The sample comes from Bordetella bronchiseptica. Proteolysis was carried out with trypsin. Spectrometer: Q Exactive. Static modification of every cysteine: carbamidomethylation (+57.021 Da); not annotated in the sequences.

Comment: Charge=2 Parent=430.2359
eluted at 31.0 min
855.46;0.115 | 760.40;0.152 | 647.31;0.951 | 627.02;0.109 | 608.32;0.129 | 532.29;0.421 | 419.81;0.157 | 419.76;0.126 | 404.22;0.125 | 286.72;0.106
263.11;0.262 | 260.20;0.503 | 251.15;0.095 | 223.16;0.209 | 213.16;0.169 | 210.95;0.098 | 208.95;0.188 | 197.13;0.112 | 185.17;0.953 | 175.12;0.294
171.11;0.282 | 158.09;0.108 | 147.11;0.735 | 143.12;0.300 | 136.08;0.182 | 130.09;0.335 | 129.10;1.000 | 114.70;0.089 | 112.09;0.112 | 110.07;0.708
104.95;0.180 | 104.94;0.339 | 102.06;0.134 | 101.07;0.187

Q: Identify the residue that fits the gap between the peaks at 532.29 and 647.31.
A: They sit 115.02 apart, and that matches aspartate (D) (residue mass 115.03).

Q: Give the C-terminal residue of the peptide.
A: Arginine [R].

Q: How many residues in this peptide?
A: 9 amino acid residues.

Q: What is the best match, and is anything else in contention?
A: VIDGASAAR (confidence 0.98)

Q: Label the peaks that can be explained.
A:
mz,ion
175.12,y1
404.22,y4
532.29,y6
647.31,y7
760.40,y8
213.16,b2
158.09,y1-NH3
185.17,a2
112.09,imm R-NH3

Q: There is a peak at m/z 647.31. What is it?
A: Identity of m/z 647.31: y7 - the last 7 residues (DGASAAR), charge 1+.